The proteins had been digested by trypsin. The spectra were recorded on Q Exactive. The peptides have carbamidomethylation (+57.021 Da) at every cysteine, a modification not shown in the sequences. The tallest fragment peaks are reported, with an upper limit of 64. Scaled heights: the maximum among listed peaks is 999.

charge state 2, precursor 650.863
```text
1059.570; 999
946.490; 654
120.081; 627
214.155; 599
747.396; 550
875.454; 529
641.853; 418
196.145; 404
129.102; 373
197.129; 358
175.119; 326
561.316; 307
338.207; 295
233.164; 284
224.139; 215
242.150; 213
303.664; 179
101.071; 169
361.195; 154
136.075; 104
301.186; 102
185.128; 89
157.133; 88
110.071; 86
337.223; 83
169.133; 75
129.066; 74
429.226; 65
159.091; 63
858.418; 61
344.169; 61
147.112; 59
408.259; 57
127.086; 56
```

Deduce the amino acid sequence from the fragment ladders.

Charge 2+ and m/z 650.863 put the neutral mass of the precursor at 1299.711 Da.

y series | from C-terminus | start H2O + H+ (19.018):
y1 175.119: +156.101 = R
y2 361.195: +186.076 = W
y4 561.316: +200.121 = maybe L/I + S, or T + V; order not shown
y5 747.396: +186.080 = W
y6 875.454: +128.058 = Q
y7 946.490: +71.036 = A
y8 1059.570: +113.080 = L/I
Beyond the last y ion, up to the whole peptide (MH+): 241.15 = maybe L/I + Q; order not shown

Putting the steps together: [241.15 Da]LAQW[200.121 Da]WR. This is not a full sequence. Leu and Ile weigh the same, so both are written L.

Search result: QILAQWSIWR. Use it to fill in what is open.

241.15 = QI (calculated 241.143)
200.121 = SI (calculated 200.116)
The whole peptide comes to 1299.709 Da, against 1299.711 measured.

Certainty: 0.99
Marked peaks: a1 (101.07), int(LA-CO) (157.13), imm. W (159.09), y1 (175.12), int(LA) (185.13), a2 (214.16), b2-H2O (224.14), b2 (242.15), b3-H2O (337.22), b3-NH3 (338.21), y2-NH3 (344.17), y2 (361.20), b4-H2O (408.26), y6-H2O^2+ (429.23), y4 (561.32), parent-H2O^2+ (641.85), y5 (747.40), y6-NH3 (858.42), y6 (875.45), y7 (946.49), y8 (1059.57)